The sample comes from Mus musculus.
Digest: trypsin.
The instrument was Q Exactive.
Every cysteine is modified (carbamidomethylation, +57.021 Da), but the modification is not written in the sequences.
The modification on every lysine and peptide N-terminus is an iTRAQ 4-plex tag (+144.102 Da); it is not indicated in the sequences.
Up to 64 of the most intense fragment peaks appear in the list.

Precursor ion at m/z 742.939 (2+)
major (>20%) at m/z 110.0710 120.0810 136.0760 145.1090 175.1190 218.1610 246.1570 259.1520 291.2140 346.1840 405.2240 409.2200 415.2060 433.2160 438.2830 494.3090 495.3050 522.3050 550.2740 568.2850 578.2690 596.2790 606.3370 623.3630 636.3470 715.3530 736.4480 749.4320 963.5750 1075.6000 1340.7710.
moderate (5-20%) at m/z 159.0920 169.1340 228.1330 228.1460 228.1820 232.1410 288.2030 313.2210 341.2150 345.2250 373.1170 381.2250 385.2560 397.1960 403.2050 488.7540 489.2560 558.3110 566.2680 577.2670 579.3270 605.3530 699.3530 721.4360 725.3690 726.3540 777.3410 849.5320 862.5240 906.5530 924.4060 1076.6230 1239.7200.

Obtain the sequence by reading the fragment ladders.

The precursor is at m/z 742.939, its charge is 2+, and its neutral mass is 1483.863 Da.

The y ions, taken from the C-terminus, build up from water plus a proton (19.018):
y1 291.2140: +272.1962 = K(+144.10)
y2 438.2830: +147.0690 = F
y3 495.3050: +57.0220 = G
y4 623.3630: +128.0580 = Q
y5 736.4480: +113.0850 = L/I
y6 849.5320: +113.0840 = L/I
y7 906.5530: +57.0210 = G
y8 963.5750: +57.0220 = G
y10 1239.7200: +276.1450 = a gap (could be L/I + Y, in either order)
Gap between the last y ion and the whole peptide (MH+): 245.15 = T with the terminal +144.10

b ladder as read from the N-terminus, with a proton (1.007) as the base:
b1 246.1570: +245.1497 = T with the terminal +144.10
b2 409.2200: +163.0630 = Y
b3 522.3050: +113.0850 = L/I
b4 579.3270: +57.0220 = G
b5 636.3470: +57.0200 = G
b6 749.4320: +113.0850 = L/I
b7 862.5240: +113.0920 = L/I

The peptide that matches is TYLGGIIQGFK, with a calculated mass of 1483.864 Da. These steps cannot tell L from I.

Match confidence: secure
Fragment matches: 120.0810 = immonium F | 136.0760 = immonium Y | 145.1090 = intact tag | 218.1610 = a1 | 228.1330 = int LGG | 246.1570 = b1 | 291.2140 = y1 | 381.2250 = a2 | 409.2200 = b2 | 438.2830 = y2 | 494.3090 = a3 | 495.3050 = y3 | 522.3050 = b3 | 579.3270 = b4 | 605.3530 = y4-H2O | 606.3370 = y4-NH3 | 623.3630 = y4 | 636.3470 = b5 | 721.4360 = a6 | 736.4480 = y5 | 749.4320 = b6 | 849.5320 = y6 | 862.5240 = b7 | 906.5530 = y7 | 963.5750 = y8 | 1239.7200 = y10